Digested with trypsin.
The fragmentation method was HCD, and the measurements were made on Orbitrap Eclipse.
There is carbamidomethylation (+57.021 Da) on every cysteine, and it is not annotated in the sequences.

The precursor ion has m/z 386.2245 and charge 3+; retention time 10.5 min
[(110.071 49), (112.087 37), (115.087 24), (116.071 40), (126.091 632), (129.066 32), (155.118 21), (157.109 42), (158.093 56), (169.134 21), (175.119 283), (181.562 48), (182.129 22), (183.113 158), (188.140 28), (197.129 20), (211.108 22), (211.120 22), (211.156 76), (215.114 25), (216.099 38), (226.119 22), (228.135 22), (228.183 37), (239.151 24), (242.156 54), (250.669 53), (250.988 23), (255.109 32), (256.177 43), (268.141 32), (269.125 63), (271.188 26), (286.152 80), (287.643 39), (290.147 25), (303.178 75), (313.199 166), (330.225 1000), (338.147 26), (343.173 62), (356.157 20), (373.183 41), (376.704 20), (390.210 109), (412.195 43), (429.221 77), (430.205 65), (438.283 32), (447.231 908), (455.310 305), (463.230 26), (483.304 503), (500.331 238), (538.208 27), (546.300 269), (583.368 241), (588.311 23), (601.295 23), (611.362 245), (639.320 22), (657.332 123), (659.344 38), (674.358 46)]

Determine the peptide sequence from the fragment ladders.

Taking the precursor at m/z 386.2245 with its charge of 3+, we get a neutral mass of 1155.652 Da.

The y series is read from the C-terminus and starts from water plus a proton (19.018):
y1 175.119: +156.101 = R
y2 303.178: +128.059 = Q
y3 390.210: +87.032 = S
y4 447.231: +57.021 = G
y5 546.300: +99.069 = V
y6 674.358: +128.058 = Q
Final y -> MH+: 482.30 = an unresolved gap

Reading from the N-terminal end, the b series starts at a proton (1.007):
b2 256.177: +255.170 = a gap consistent with R + V
b3 313.199: +57.022 = G
b ion 483.304: +170.105 = a gap consistent with A + V, or G + L/I
b ion 611.362: +128.058 = Q

That gives [gap 255.170]G[gap 170.105]QVGSQR; these steps do not settle the rest.

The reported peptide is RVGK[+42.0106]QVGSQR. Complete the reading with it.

255.170 = RV (calculated 255.170)
170.105 = K[+42.0106] (calculated 170.106)
Whole peptide: calculated 1155.647 Da, measured 1155.652.

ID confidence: 0.99
Matched peaks: 447.231 (y4), 126.091 (imm(K(ac)-NH3)), 483.304 (b4), 455.310 (a4), 175.119 (y1), 546.300 (y5), 611.362 (b5), 583.368 (a5), 313.199 (b3), 657.332 (y6-NH3), 390.210 (y3), 286.152 (y2-NH3), 429.221 (y4-H2O), 303.178 (y2), 430.205 (y4-NH3), 158.093 (y1-NH3), 242.156 (b4++), 674.358 (y6), 256.177 (b2), 157.109 (y1-H2O), 373.183 (y3-NH3), 216.099 (internal SQ), 228.183 (a2), 112.087 (imm(R-NH3)), 215.114 (y4-H2O++), 239.151 (b2-NH3), 228.135 (internal GK[+42.0106])